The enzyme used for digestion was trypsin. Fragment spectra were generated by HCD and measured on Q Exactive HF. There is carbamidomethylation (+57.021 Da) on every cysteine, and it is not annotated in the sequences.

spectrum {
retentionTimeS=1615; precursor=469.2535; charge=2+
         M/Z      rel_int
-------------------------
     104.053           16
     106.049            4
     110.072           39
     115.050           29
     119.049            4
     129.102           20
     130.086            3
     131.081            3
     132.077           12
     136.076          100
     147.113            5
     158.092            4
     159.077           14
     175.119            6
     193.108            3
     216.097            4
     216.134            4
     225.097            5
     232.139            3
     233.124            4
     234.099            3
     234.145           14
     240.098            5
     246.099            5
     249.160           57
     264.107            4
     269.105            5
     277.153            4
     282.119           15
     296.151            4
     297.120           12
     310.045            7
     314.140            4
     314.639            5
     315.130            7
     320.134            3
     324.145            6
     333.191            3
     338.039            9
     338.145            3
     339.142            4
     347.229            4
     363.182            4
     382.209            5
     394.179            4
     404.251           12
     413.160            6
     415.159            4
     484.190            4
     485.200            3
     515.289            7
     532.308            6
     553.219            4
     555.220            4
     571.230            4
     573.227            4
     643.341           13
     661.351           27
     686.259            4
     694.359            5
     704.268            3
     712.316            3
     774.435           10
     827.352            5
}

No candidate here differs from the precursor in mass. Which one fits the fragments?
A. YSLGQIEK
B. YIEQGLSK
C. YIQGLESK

B
Ion matches (b and y): 2 for A, 8 for B and 6 for C.

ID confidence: near certain
Interpreted peaks: 129.10 is y(1)-H2O; 130.09 is y(1)-NH3; 136.08 is imm. Y; 147.11 is y(1); 216.13 is y(2)-H2O; 234.15 is y(2); 249.16 is a(2); 277.15 is b(2); 297.12 is EQG-H2O internal; 315.13 is EQG internal; 347.23 is y(3); 404.25 is y(4); 532.31 is y(5); 643.34 is y(6)-H2O; 661.35 is y(6); 774.44 is y(7)